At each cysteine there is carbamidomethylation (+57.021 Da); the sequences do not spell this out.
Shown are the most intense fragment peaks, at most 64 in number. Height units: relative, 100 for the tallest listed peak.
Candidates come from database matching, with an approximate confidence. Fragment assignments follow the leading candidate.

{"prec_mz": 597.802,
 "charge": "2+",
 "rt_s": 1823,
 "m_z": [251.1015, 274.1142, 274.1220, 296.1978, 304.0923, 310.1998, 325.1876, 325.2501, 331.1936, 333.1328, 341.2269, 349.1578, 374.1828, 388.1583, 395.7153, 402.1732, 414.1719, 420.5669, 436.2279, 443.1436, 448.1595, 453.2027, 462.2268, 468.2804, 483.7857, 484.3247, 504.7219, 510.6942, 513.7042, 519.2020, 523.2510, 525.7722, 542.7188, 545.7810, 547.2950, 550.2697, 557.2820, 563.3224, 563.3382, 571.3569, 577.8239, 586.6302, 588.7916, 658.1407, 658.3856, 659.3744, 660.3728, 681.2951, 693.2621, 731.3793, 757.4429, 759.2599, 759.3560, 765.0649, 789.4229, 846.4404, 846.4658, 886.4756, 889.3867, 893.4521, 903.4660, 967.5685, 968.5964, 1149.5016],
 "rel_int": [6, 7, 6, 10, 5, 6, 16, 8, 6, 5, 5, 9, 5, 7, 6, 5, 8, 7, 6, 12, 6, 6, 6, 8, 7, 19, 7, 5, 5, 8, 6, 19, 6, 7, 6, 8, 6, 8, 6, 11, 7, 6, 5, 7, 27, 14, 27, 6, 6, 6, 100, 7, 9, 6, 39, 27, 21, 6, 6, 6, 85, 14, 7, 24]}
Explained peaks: 484.32 y4, 571.36 y5 +S, 658.39 y6 +S, 789.42 y7 +M, 846.44 y8 +G, 903.47 y9 +G, 525.77 y10++ +F, 545.78 y11-NH3++, 274.12 b3-H2O, 388.16 b5-H2O, 519.20 b6-H2O, 693.26 b8-H2O, 889.39 b10-H2O, 588.79 parent-H2O++
Putative peptide: SGFGGMSSPVIR
ID confidence: almost certain
Competing matches: none
Formula: C51H83N15O16S; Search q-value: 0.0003; Protein: Nuclear pore complex protein Nup107 (Nup107, Q8BH74); Position in protein: 4-15; Organism: Mus musculus; Observed mass: 1193.589 Da; Stretches of unproven order: S1-G2, P9-R12

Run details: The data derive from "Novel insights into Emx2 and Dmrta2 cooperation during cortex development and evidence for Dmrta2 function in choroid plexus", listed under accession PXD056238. The sample under study is from Mus musculus. Peptides were generated by digestion with trypsin. What were the spectra measured on? timsTOF Pro.